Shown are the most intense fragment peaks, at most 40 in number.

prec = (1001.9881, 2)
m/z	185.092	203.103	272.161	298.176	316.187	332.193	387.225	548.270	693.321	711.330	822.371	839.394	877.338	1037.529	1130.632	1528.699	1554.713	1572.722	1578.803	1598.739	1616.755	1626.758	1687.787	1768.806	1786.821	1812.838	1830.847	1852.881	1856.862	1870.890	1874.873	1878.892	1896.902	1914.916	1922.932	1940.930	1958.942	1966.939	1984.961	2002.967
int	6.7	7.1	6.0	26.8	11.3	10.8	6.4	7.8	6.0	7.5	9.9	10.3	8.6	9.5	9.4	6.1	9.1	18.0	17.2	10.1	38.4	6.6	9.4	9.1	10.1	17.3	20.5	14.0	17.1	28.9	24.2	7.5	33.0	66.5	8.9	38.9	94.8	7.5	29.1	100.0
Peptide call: TTLAPLTTVIDQYSEGQK and a potassium ion in place of a proton (+37.956 Da), position not fixed by the fragments (confidence 0.40)
Marked peaks: 332.19 [y3], 548.27 [y5], 711.33 [y6], 839.39 [y7], 1616.76 [y14], 1687.79 [y15], 203.10 [b2], 316.19 [b3], 387.23 [b4], 1856.86 [b17], 693.32 [y6-H2O], 822.37 [y7-NH3], 1598.74 [y14-H2O], 185.09 [b2-H2O], 298.18 [b3-H2O], 2002.97 [prec]

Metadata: The sample material stems from Sordaria macrospora. The sample: material: mycelium; medium: Sordaria Westergaard's medium with 50 nM biotin and 40 mg/L arginine; time: 4 days growth; treatment: biotin boost 10 µM, 30 min; extract: biotin affinity purification (Strep-Tactin). The digesting enzyme was trypsin. Acquisition was done on Q Exactive HF. Note that fragments of known charge are reported as if singly charged.